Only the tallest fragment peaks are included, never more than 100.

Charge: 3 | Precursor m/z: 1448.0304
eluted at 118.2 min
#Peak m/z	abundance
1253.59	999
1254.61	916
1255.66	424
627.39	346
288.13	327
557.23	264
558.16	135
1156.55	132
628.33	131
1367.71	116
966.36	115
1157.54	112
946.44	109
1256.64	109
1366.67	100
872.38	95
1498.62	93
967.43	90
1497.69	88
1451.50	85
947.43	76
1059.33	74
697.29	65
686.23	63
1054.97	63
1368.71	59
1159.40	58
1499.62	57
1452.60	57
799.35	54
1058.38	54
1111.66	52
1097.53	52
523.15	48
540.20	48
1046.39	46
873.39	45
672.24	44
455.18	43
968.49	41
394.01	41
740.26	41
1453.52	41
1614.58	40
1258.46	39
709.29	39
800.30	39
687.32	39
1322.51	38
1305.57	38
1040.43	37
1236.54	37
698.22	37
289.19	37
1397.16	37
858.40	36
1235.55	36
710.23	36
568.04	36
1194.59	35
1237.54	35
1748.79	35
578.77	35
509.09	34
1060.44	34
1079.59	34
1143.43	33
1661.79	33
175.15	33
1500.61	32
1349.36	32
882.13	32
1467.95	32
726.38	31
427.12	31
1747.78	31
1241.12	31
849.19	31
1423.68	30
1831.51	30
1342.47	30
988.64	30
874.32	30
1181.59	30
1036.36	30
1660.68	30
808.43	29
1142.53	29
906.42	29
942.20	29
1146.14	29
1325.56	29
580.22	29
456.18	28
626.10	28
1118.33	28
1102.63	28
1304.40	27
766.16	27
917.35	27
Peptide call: SIGHQWYWTYEYTDYGGLIFNSYMLPPLFLEPGDLR, secure
PTMs: none
Chemical formula: C208H285N45O56S
Monoisotopic mass: 4341.0558 Da
Error: +3.1 ppm
Cleavages seen: 20 of 35
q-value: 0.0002
Species: Homo sapiens
Observed mass: 4341.069 Da
What each peak is: 175.15 y1; 288.13 y2; 523.15 b5; 540.20 y5-NH3; 557.23 y5; 578.77 y10++; 580.22 b9++; 627.39 y11++; 686.23 y6; 709.29 b6; 799.35 y7; 872.38 b7; 873.39 b7 M+1; 946.44 y8; 947.43 y8 M+1; 1040.43 b8-H2O; 1058.38 b8; 1156.55 y10; 1157.54 y10 M+1; 1159.40 b9; 1235.55 y11-H2O; 1236.54 y11-NH3; 1237.54 y11-NH3 M+1; 1241.12 b20++; 1253.59 y11; 1254.61 y11 M+1; 1322.51 b10; 1366.67 y12; 1451.50 b11; 1452.60 b11 M+1; 1497.69 y13; 1498.62 y13 M+1; 1614.58 b12; 1747.78 y15; 1748.79 y15 M+1

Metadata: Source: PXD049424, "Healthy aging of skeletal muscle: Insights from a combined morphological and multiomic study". The sample was sourced from Homo sapiens. The sample: material: skeletal muscle biopsy; clinical group: healthy (no neuromuscular disorder); extract: whole tissue protein lysate, tryptic digest. Proteolysis: trypsin. Spectra were recorded on Orbitrap Fusion Lumos using HCD fragmentation. Low-resolution MS/MS; allow 0.5 m/z on fragment masses.